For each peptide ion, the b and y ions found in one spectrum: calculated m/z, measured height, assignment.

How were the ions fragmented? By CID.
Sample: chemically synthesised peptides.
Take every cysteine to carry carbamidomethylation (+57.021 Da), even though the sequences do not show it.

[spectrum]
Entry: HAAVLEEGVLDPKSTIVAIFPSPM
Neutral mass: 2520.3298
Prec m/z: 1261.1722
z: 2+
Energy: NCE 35
#mz	Relative	Annotation
1134.579	999	b11
1046.078	519	b20++
1387.765	470	y13
578.264	320	y5
1019.552	290	b10
906.468	280	b9
972.544	270	b19++
1944.080	150	b19
431.196	140	y4
916.002	130	b18++
750.378	90	b7
1138.120	80	b22++
751.900	70	y14++
1759.959	70	b17
807.400	60	b8
621.336	50	b6
1502.792	50	y14
808.442	40	y15++
1186.647	40	b23++
1830.996	40	b18
492.293	30	b5
762.385	30	y7
861.454	30	y8
1615.876	30	y15
1660.891	30	b16
691.348	20	y6
830.949	20	b16++
880.483	20	b17++
974.538	20	y9
1231.632	20	b12
1771.966	20	y17
379.209	10	b4
680.367	10	b13++
723.883	10	b14++
857.976	10	y16++
951.008	10	y18++
1359.727	10	b13
1547.806	10	b15
1714.945	10	y16

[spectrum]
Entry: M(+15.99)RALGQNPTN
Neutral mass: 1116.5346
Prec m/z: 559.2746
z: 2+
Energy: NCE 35
#mz	Relative	Annotation
787.388	999	b7
493.248	861	b9++
331.161	482	y3
673.345	413	b6
485.757	379	y9++
488.265	310	b4
445.204	276	y4
630.284	172	y6
375.181	103	b3
985.488	103	b9
442.724	69	b8++
545.286	69	b5
743.368	69	y7
814.405	69	y8
304.144	34	b2
394.198	34	b7++
970.506	34	y9

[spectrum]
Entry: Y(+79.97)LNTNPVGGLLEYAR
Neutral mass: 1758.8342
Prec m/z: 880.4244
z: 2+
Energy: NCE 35
#mz	Relative	Annotation
1074.594	999	y10
686.255	170	b5
651.346	160	y5
1188.637	140	y11
538.262	130	y4
821.452	120	y7
409.219	100	y3
572.212	90	b4
702.367	80	y13++
1222.587	70	b11
1351.629	70	b12
1109.503	60	b10
1289.685	60	y12
939.397	50	b8
357.121	40	b2
764.430	40	y6
471.164	30	b3
1585.730	30	b14
977.541	20	y9
1514.693	20	b13
594.822	10	y11++
783.307	10	b6
996.419	10	b9
1403.728	10	y13